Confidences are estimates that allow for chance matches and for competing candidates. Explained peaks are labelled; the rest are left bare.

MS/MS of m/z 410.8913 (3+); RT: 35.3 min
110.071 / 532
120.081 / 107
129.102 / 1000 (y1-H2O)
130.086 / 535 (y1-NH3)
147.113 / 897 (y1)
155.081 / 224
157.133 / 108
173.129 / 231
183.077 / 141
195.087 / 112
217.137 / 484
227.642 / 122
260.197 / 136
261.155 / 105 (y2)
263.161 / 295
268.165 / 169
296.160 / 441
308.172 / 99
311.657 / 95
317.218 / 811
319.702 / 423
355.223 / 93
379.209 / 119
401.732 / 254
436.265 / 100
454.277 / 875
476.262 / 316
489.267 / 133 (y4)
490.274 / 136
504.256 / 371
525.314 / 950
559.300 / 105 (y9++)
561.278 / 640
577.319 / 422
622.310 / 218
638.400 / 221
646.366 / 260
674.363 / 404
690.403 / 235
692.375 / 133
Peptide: IKEELEDLNK [strong, 90%]
Theoretical neutral mass: 1229.6503 Da; Mass error: +1.4 ppm; Bonds covered: 4 of 9; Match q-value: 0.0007; From protein: Syntaxin-2 (Stx2, P50279); Residues: 72-81; Protein's organism: Rattus norvegicus; Measured neutral mass: 1229.652 Da; Residues whose order the peaks leave open: K2-E6, D7-L8

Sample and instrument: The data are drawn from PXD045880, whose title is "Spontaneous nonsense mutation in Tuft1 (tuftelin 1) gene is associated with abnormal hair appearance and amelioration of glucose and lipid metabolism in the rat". Species of origin: Rattus norvegicus. Recorded for this sample: strain: BXH6 recombinant inbred; material: liver; genotype: Tuft1 nonsense mutant. The sample was digested using trypsin. Which instrument and fragmentation? Orbitrap Exploris 480 and HCD.